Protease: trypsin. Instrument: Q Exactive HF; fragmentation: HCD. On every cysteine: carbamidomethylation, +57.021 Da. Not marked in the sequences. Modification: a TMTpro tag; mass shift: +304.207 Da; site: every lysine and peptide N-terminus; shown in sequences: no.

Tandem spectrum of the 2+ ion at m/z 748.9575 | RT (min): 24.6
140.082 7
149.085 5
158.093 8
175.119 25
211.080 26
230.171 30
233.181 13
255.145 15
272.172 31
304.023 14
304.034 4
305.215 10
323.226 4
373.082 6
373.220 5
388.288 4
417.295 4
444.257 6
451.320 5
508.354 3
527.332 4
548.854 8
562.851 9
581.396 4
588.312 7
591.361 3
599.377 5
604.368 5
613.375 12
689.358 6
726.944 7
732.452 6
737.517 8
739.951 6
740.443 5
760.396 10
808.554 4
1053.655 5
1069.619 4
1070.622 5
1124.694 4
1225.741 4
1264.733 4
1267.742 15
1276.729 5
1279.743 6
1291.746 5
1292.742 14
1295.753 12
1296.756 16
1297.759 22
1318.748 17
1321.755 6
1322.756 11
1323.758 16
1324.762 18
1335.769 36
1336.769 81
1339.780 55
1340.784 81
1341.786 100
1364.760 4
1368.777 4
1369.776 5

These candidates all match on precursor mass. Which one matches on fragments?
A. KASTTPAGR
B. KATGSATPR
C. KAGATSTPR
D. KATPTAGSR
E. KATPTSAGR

Selected: B, KATGSATPR. How many b and y ions does each candidate match? 5 for A, 15 for B, 11 for C, 6 for D and 6 for E.

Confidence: 0.99
Peak assignments: 272.17 is y2, 175.12 is y1, 255.15 is y2-NH3, 613.38 is b7++, 760.40 is y8, 305.22 is whole tag, 562.85 is b6++, 158.09 is y1-NH3, 737.52 is b1, 588.31 is y6, 689.36 is y7, 444.26 is y4, 739.95 is precursor-H2O++, 740.44 is precursor-NH3++, 604.37 is b7-H2O++, 1053.66 is b5, 373.22 is y3, 527.33 is b5++, 1225.74 is b7, 1124.69 is b6, 808.55 is b2